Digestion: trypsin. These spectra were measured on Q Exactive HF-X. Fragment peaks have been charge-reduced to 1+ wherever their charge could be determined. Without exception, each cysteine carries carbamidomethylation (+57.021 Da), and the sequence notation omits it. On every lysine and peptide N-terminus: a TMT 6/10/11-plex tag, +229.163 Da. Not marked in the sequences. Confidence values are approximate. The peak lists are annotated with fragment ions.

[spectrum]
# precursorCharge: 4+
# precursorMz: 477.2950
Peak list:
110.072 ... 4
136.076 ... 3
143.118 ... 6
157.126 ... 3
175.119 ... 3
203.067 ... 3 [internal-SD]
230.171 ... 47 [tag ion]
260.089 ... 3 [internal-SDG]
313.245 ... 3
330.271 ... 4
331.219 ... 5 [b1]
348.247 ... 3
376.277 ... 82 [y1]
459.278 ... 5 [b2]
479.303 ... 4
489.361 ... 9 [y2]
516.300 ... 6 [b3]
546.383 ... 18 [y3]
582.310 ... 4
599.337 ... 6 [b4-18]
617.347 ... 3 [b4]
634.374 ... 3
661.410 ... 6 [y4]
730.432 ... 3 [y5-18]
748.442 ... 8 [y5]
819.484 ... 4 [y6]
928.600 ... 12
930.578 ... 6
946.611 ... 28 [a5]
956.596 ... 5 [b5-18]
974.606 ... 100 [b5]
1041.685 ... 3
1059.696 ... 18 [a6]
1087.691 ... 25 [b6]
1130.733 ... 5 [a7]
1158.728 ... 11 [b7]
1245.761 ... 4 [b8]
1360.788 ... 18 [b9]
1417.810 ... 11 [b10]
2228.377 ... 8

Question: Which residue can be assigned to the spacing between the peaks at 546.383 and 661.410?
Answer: The step is 115.027; aspartate (D) has residue mass 115.027 and matches it.

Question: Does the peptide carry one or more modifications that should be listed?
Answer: Negative.

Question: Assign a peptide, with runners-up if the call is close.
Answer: TQGTKIASDGLK
Estimated confidence: 99%

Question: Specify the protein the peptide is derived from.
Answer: Small ribosomal subunit protein eS1 (RPS3A, P61247), residues 52 to 63.

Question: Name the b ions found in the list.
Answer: b1, b2, b3, b4, b5, b6, b7, b8, b9 and b10.